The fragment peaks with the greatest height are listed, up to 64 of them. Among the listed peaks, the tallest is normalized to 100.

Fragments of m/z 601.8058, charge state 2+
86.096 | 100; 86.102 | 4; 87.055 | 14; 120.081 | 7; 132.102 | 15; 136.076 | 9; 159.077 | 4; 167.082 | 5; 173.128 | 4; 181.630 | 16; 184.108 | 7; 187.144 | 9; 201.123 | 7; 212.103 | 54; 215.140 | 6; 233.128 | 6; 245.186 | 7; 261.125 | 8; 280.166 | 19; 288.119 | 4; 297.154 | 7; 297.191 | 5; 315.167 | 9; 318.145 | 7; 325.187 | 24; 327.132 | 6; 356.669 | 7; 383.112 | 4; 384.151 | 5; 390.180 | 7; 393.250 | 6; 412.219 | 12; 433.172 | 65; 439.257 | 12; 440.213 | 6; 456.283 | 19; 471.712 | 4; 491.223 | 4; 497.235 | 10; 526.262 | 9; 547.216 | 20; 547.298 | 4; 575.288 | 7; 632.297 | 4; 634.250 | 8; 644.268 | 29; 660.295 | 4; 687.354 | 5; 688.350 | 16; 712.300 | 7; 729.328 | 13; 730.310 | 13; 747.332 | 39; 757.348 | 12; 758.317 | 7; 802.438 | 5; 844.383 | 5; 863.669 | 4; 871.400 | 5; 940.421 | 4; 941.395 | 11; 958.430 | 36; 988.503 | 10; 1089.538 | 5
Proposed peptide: ISNPYGDPNIL 99%
Modifications: none
Formula: C54H83N13O18
Calculated monoisotopic mass: 1201.5979 Da
Mass error: -0.7 ppm
Explained intensity: 71%
Bond coverage: 10 of 10
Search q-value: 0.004
Protein match: Small ribosomal subunit protein uS3c (rps3, P56798)
Protein's organism: Arabidopsis thaliana
Precursor neutral mass: 1201.597 Da
Identified fragments: 86.096 is imm L/I; 87.055 is imm N; 132.102 is y1; 136.076 is imm Y; 173.128 is a2; 184.108 is int(NP-CO); 201.123 is b2; 212.103 is int(NP); 233.128 is int(PY-CO); 245.186 is y2; 261.125 is int(PY); 297.154 is b3-H2O; 315.167 is b3; 318.145 is int(PYG); 325.187 is int(PNI); 327.132 is int(DPN); 384.151 is int(GDPN); 412.219 is b4; 433.172 is int(PYGD); 439.257 is y4-NH3; 440.213 is int(DPNI); 456.283 is y4; 575.288 is b5; 632.297 is b6; 644.268 is int(PYGDPN); 729.328 is b7-H2O; 730.310 is b7-NH3; 747.332 is b7; 844.383 is b8; 940.421 is b9-H2O; 941.395 is b9-NH3; 958.430 is b9; 1089.538 is y10

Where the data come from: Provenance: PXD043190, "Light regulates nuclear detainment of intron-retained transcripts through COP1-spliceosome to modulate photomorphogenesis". Taxon: Arabidopsis thaliana. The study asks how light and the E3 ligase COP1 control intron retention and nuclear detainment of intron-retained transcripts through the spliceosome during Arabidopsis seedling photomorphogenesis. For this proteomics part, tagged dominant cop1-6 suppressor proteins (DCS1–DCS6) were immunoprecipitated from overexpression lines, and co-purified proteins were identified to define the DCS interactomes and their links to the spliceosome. Recorded for this sample: genotype: DCS1 overexpression (YFP tag); treatment: immunoprecipitation bait DCS1 (YFP tag). For digestion, trypsin was used. Spectra from Orbitrap Fusion, fragmentation method HCD.